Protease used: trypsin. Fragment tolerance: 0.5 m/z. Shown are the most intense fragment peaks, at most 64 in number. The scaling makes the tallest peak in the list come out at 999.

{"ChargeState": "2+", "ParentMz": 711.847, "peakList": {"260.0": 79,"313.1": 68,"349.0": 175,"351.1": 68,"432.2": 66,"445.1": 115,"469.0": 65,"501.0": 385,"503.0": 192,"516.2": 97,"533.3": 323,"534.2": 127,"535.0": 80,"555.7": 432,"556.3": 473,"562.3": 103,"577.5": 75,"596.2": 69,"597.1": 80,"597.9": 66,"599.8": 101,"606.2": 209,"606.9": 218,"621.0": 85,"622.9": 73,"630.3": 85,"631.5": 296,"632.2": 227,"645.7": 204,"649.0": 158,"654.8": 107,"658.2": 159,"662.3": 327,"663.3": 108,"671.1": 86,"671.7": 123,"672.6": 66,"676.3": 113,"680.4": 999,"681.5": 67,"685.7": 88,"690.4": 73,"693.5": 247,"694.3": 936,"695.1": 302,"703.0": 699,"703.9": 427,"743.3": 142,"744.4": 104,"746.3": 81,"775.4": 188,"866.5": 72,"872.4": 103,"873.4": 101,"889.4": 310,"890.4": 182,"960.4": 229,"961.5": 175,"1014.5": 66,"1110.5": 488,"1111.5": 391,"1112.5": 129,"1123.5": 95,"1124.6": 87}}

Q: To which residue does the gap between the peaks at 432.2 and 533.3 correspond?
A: The gap amounts to 101.1; the matching residue is threonine (T) at residue mass 101.0.

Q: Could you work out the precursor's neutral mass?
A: From (m/z − 1.00728) × 2 we get 1421.679 Da.

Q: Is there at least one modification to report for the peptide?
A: No.

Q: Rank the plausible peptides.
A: {"EGLYANLETQER": "confident, 99%"}

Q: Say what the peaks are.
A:
y3: 432.2
b4-H2O or y7²⁺: 445.1
b5-H2O or y4-NH3: 516.2
y4: 533.3
y9²⁺: 562.3
b6-H2O: 630.3
y5: 662.3
y5 isotope: 663.3
p-H2O²⁺: 703.0
b7-H2O: 743.3
y6: 775.4
b8-H2O or y7-NH3: 872.4
y7: 889.4
y8: 960.4
y8 isotope: 961.5
y9: 1123.5

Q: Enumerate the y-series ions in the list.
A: y3, y4, y5, y6, y7, y8 and y9.

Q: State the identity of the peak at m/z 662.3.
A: What appears at m/z 662.3 is y5, namely the last 5 residues (ETQER), charge 1+.

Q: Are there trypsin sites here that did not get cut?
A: No.

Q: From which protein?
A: Dynein alpha chain, flagellar outer arm (ODA11, Q39610), residues 1419 to 1430 (shared; other genes: 1).